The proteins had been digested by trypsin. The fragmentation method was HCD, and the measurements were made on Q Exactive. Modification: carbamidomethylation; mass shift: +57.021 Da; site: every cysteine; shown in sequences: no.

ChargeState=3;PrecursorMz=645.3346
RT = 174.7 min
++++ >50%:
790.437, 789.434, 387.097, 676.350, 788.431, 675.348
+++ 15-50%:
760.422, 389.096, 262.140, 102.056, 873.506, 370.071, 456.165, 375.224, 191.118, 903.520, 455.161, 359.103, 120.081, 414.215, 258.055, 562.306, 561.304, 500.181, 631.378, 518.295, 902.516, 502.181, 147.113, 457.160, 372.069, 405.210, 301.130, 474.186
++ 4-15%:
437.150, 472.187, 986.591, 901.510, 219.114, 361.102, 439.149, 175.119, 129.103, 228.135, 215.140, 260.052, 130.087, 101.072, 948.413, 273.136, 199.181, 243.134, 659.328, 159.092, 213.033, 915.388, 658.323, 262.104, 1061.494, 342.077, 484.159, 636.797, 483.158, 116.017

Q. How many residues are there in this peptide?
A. 17 residues long.

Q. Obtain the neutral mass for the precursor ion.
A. Applying (m/z − 1.00728) × 3 yields 1932.982 Da.

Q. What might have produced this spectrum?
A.
1) AFSEGEAQQLIEILTER [0.99]

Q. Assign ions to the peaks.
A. 175.119 (y1), 405.210 (y3), 518.295 (y4), 631.378 (y5), 760.422 (y6), 873.506 (y7), 986.591 (y8), 219.114 (b2), 948.413 (b9), 1061.494 (b10), 191.118 (a2), 101.072 (Imm-Q), 102.056 (Imm-E), 120.081 (Imm-F)

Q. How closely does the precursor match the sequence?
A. We calculate m/z 645.3337, so the error is +1.4 ppm.

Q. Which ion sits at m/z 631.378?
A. m/z 631.378 = y5; the last 5 residues (ILTER), charge 1+.